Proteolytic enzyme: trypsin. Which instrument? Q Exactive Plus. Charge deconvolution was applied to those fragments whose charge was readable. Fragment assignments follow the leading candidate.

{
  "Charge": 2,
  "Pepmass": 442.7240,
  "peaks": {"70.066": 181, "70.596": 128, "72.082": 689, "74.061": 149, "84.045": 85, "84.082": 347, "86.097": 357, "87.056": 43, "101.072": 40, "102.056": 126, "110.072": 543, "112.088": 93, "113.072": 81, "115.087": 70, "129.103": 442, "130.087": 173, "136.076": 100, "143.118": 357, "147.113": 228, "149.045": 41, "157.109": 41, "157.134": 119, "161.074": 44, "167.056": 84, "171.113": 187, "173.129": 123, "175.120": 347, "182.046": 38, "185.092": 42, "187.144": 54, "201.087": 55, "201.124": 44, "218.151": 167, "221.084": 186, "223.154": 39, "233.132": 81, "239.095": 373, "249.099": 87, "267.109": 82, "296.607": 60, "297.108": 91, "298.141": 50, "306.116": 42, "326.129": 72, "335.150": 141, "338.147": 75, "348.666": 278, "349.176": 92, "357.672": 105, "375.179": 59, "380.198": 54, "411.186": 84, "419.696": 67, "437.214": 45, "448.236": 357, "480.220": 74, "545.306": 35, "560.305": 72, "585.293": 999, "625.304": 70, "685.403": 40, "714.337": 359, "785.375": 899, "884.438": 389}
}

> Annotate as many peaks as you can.
72.082 immonium V, 84.045 immonium E-H2O, 86.097 immonium L/I, 102.056 immonium E, 110.072 immonium H, 112.088 immonium R-NH3, 143.118 a2, 157.109 y1-H2O, 171.113 b2, 175.120 y1, 201.087 internal-AE, 249.099 internal-EH-H2O, 267.109 internal-EH, 335.150 y2, 338.147 internal-AEH, 348.666 y5-H2O(2+), 357.672 y5(2+), 437.214 b4, 448.236 y3, 585.293 y4, 714.337 y5, 785.375 y6, 884.438 precursor

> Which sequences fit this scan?
#1 VAEHLC[Carbamidomethyl]R (confidence 99%)

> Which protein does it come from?
Guanosine-5'-triphosphate,3'-diphosphate pyrophosphatase (gppA, A0ABD0BRN0), residues 423 to 429; the same sequence is also encoded elsewhere (other genes: 1).